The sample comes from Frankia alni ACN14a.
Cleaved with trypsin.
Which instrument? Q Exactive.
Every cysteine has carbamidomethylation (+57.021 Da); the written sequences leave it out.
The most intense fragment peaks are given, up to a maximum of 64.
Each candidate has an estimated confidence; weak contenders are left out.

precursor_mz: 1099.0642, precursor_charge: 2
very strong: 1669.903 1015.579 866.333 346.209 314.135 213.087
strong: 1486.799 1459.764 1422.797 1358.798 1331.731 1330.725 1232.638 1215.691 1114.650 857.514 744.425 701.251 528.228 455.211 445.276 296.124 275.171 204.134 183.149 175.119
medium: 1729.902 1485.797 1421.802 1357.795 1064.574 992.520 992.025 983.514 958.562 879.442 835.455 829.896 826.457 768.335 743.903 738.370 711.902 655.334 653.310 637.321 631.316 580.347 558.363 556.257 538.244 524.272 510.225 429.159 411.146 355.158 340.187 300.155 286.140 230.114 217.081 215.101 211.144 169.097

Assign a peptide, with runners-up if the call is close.
VDPDTPIEDTVGTLGELVAAGK (confident)

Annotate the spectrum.
* 204.134 = y2
* 275.171 = y3
* 346.209 = y4
* 445.276 = y5
* 558.363 = y6
* 744.425 = y8
* 857.514 = y9
* 958.562 = y10
* 1015.579 = y11
* 1114.650 = y12
* 1215.691 = y13
* 1330.725 = y14
* 1459.764 = y15
* 1669.903 = y17
* 835.455 = y17++
* 992.025 = y20++
* 215.101 = b2
* 528.228 = b5
* 738.370 = b7
* 826.457 = y17-H2O++
* 983.514 = y20-NH3++
* 510.225 = b5-H2O
* 296.124 = int PDT-H2O
* 300.155 = int LGE
* 314.135 = int PDT
* 340.187 = int PIE
* 429.159 = int DPDT
* 455.211 = int PIED
* 524.272 = int PDTPI
* 653.310 = int PDTPIE
* 655.334 = int PIEDTV
* 992.520 = y20++ isotope

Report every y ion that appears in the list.
y2, y3, y4, y5, y6, y8, y9, y10, y11, y12, y13, y14, y15, y17 and y20.

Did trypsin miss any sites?
Missed sites: 0.

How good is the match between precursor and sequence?
The expected m/z is 1099.0654, making the error -1.1 ppm.

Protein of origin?
Aldo-keto reductase [NADP+] (FRAAL2956, Q0RLK4), residues 106 to 127.